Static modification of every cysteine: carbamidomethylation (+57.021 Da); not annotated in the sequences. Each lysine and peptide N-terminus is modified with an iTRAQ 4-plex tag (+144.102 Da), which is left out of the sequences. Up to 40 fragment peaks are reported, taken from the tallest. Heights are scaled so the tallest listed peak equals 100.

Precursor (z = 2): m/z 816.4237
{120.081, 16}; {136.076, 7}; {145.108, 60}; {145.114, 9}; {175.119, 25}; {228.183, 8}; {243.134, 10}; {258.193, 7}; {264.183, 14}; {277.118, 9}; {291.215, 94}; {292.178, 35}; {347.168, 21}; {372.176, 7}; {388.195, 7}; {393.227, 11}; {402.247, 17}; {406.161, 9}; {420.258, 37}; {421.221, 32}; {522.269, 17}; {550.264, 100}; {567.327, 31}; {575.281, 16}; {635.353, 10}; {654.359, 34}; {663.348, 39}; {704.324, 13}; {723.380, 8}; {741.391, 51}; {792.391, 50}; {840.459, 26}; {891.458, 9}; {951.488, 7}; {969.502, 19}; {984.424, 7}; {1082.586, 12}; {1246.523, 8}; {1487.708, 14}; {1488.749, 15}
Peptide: FEELEVSSFEK (prob. 99%)
Monoisotopic mass: 1630.8334 Da
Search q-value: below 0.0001
Source protein: 3-ketodihydrosphingosine reductase (Kdsr, Q6GV12)
Position in protein: 130-140
Peak identities: 291.22 -> y(1) | 420.26 -> y(2) | 567.33 -> y(3) | 654.36 -> y(4) | 741.39 -> y(5) | 840.46 -> y(6) | 969.50 -> y(7) | 1082.59 -> y(8) | 292.18 -> b(1) | 421.22 -> b(2) | 550.26 -> b(3) | 663.35 -> b(4) | 792.39 -> b(5) | 891.46 -> b(6) | 402.25 -> y(2)-H2O | 723.38 -> y(5)-H2O | 951.49 -> y(7)-H2O | 264.18 -> a(1) | 393.23 -> a(2) | 522.27 -> a(3) | 635.35 -> a(4) | 243.13 -> int EL | 277.12 -> int FE | 372.18 -> int EEL | 120.08 -> immonium F | 145.11 -> intact tag

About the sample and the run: The biological material was derived from Mus musculus. Sample conditions: material: sperm; itraq mix: Cmtm4 knockout and wild type. Enzyme used for proteolysis: trypsin. These spectra were measured on Q Exactive.